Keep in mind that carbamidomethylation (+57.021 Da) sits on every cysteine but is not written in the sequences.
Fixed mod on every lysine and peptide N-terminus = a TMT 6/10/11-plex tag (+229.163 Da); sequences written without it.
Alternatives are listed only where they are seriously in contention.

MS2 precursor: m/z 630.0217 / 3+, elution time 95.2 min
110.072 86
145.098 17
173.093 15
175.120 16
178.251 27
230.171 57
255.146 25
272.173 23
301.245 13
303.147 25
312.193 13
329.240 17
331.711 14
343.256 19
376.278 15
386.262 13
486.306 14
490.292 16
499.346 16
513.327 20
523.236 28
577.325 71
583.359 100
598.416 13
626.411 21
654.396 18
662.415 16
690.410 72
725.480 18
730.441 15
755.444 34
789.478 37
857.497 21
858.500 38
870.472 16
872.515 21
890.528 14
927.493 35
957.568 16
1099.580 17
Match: IM(+15.99)SLVTAGDTAPLTPR
Match confidence: 0.99
Mods: oxidation on M2; Molecular formula: C79[13C]4H143N20[15N]O26S; Calculated mass: 1887.0338 Da; Error: +5.0 ppm; Intensity explained: 67%; Bonds covered: 14 of 15; Species: Desulfitobacterium hafniense; Neutral mass: 1887.043 Da
Explained peaks: y5 at 583.359 | b4 at 690.410 | b3 at 577.325 | intact tag at 230.171 | b5 at 789.478 | y9 at 927.493 | y7 at 755.444 | y2-NH3 at 255.146 | y2 at 272.173 | b4-CH4SO at 626.411 | b6-H2O at 872.515 | b3-CH4SO at 513.327 | b1 at 343.256 | y6 at 654.396 | b5-CH4SO at 725.480 | y11 at 1099.580 | internal TA-CO at 145.098 | b2 at 490.292 | a4 at 662.415 | y8 at 870.472 | y1 at 175.120 | internal TA at 173.093 | b6 at 890.528 | y4 at 486.306 | internal PLT at 312.193

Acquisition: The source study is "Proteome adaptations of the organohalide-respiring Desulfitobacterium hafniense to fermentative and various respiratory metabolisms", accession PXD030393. organism=Desulfitobacterium hafniense DCB-2. Sample details: strain: DCB-2; material: cells; extract: OFF-Gel peptide fraction; fraction: 05. Protease for the digest: trypsin. Acquisition: HCD on Orbitrap Fusion Lumos.